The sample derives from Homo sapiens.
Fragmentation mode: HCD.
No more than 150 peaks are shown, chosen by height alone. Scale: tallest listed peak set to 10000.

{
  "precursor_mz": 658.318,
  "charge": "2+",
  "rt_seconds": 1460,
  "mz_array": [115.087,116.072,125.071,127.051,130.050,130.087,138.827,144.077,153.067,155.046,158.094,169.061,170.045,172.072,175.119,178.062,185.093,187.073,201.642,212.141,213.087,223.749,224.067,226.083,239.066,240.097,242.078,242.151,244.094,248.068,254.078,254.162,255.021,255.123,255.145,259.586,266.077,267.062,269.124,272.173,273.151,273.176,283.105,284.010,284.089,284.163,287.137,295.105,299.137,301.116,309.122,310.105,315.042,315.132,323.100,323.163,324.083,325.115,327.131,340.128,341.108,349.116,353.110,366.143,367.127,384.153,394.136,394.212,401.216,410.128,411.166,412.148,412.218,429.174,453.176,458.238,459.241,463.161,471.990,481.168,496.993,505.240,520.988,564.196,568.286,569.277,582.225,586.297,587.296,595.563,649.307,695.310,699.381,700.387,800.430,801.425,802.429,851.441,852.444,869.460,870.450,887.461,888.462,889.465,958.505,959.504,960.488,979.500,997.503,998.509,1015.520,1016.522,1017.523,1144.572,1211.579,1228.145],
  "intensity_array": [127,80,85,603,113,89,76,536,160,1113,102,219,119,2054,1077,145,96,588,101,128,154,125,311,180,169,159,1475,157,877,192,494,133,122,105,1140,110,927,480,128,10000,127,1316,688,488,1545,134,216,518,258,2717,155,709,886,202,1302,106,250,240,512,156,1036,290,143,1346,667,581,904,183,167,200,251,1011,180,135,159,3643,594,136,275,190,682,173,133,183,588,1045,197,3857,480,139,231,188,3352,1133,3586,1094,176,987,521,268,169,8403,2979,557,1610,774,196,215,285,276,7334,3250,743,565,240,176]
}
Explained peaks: [(175.119, "y1"), (272.173, "y2"), (401.216, "y3"), (458.238, "y4"), (586.297, "y5"), (699.381, "y6"), (800.430, "y7"), (887.461, "y8"), (958.505, "y9"), (1015.520, "y10"), (1144.572, "y11"), (172.072, "b2"), (301.116, "b3"), (429.174, "b5"), (158.094, "y1-NH3"), (254.162, "y2-H2O"), (255.145, "y2-NH3"), (568.286, "y5-H2O"), (997.503, "y10-H2O"), (155.046, "b2-NH3"), (283.105, "b3-H2O"), (284.089, "b3-NH3"), (340.128, "b4-H2O"), (341.108, "b4-NH3"), (411.166, "b5-H2O"), (412.148, "b5-NH3"), (144.077, "a2"), (649.307, "precursor-H2O++"), (169.061, "int GE-H2O"), (187.073, "int GE"), (226.083, "int GEG-H2O"), (242.151, "int LQ"), (244.094, "int GEG"), (315.132, "int QGE"), (273.176, "y2 isotope"), (459.241, "y4 isotope"), (587.296, "y5 isotope"), (700.387, "y6 isotope"), (888.462, "y8 isotope"), (889.465, "y8 2nd isotope"), (959.504, "y9 isotope"), (998.509, "y10-H2O isotope"), (1016.522, "y10 isotope"), (1017.523, "y10 2nd isotope")]
Hits:
#1 NGEGASTLQGEPR (firm, 99%)
Matched intensity: 74%
Bonds covered: 11 of 12
From protein: Drebrin (DBN1, Q16643)
Protein positions: 482-494
Protein's organism: Homo sapiens
Measured neutral mass: 1314.621 Da
Order taken from the database: N1-G2